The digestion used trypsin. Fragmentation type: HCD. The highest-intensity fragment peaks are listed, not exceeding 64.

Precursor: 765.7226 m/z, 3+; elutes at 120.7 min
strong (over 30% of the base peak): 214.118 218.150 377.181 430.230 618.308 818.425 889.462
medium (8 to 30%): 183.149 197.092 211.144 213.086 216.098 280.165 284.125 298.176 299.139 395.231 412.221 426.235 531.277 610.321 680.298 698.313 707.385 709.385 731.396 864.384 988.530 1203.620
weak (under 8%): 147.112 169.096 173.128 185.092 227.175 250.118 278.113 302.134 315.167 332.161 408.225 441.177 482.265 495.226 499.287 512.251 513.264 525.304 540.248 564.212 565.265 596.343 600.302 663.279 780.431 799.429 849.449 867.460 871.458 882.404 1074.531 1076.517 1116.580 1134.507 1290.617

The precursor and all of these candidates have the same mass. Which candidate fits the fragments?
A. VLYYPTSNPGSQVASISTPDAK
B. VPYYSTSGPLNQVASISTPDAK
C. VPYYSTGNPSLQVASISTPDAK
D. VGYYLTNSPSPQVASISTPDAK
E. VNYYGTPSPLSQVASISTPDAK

Result: E, VNYYGTPSPLSQVASISTPDAK. b and y ion matches: 11 for A, 10 for B, 12 for C, 10 for D and 18 for E.

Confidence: near certain
Annotation:
  147.112 y1
  218.150 y2
  430.230 y4
  531.277 y5
  618.308 y6
  731.396 y7
  818.425 y8
  889.462 y9
  988.530 y10
  1116.580 y11
  1203.620 y12
  707.385 y14^2+
  799.429 y16^2+
  214.118 b2
  377.181 b3
  540.248 b4
  698.313 b6
  882.404 b8
  315.167 y3-18
  412.221 y4-18
  513.264 y5-18
  600.302 y6-18
  871.458 y9-18
  197.092 b2-17
  680.298 b6-18
  864.384 b8-18
  1074.531 b10-18
  512.251 a4
  183.149 int(PL-28)
  185.092 int(PS)
  211.144 int(PL)
  213.086 int(PD)
  216.098 int(SQ)
  250.118 int(NY-28)
  278.113 int(NY)
  280.165 int(SPL-18)
  284.125 int(PDA)
  298.176 int(SPL)
  395.231 int(PSPL)
  426.235 int(PLSQ)
  441.177 int(NYY)
  525.304 int(PLSQV)
  596.343 int(PLSQVA)
  610.321 int(PSPLSQ)